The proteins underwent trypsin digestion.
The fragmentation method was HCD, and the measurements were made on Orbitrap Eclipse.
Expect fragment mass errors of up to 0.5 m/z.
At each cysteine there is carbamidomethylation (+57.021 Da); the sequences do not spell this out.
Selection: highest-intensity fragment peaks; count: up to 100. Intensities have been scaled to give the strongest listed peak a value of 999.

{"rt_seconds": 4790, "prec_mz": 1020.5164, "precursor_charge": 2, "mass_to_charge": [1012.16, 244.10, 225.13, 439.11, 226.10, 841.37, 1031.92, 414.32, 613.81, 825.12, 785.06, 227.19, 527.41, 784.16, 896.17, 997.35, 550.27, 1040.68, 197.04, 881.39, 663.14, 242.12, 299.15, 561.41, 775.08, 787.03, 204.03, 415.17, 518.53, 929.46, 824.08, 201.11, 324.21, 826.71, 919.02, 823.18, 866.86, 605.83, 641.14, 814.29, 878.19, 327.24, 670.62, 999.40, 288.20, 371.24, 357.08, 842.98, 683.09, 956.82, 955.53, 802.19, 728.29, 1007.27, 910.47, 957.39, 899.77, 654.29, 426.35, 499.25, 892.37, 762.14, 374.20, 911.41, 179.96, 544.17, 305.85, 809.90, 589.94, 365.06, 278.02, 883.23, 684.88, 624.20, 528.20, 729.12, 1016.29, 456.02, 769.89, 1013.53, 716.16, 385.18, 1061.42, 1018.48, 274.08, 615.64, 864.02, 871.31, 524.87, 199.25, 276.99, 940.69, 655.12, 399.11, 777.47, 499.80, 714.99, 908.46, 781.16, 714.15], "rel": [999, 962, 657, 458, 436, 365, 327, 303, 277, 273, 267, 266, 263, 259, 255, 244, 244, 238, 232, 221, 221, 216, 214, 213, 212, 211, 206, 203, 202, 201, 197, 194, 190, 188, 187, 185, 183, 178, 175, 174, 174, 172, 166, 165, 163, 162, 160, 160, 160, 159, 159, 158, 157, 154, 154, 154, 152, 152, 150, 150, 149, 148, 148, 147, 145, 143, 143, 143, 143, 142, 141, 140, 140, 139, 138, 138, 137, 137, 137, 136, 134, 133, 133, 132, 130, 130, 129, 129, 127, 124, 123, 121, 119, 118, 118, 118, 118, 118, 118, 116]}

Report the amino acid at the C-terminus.
K, that is, lysine.

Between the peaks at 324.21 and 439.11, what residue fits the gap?
Measured gap 114.90 versus residue mass 115.03: a match to aspartate (D).

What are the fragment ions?
244.10 = y2 +PK, 357.08 = y3 +L, 414.32 = y4 +G, 527.41 = y5 +L, 225.13 = b2 +HS, 324.21 = b3 +V, 439.11 = b4 +D, 641.14 = b6 +SD, 728.29 = b7 +S, 841.37 = b8 +L, 910.47 = b9-H2O, 997.35 = b10-H2O, 197.04 = a2

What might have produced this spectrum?
1. HSVDSDSLSSELQQLGLPK, 99%